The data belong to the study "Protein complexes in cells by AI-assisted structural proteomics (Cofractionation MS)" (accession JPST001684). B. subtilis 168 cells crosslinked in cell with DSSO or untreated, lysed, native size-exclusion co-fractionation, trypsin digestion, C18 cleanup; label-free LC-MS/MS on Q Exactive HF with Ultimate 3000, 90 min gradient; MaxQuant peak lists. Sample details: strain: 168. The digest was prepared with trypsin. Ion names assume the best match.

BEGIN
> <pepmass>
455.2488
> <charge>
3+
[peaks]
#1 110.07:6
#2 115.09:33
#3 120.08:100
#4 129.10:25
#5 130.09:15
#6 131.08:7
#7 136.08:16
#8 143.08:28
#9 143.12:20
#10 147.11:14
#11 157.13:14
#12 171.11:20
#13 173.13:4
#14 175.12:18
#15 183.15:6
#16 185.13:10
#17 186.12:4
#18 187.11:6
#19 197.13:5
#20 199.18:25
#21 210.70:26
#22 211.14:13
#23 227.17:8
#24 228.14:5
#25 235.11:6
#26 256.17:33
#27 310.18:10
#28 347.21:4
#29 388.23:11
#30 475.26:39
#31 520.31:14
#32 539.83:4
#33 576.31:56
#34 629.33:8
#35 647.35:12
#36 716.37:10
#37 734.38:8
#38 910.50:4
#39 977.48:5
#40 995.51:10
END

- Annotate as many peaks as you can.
  y1 +R: 175.12
y3 +NV: 388.23
y4 +S: 475.26
y5 +T: 576.31
y6 +A: 647.35
y7 +S: 734.38
b2 +AA: 143.08
b3 +L: 256.17
y6-H2O: 629.33
y7-H2O: 716.37
y10-H2O: 977.48
a2: 115.09
int(IG-CO): 143.12
int(AL-CO): 157.13
int(IG): 171.11
int(AL): 185.13
int(LI-CO): 199.18
int(LI): 227.17
int(IGG): 228.14
int(FS): 235.11
immonium F: 120.08

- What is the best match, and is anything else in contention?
  1. AALIGGFSATSNVR, probability 0.99

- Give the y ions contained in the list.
  y1, y3, y4, y5, y6 and y7.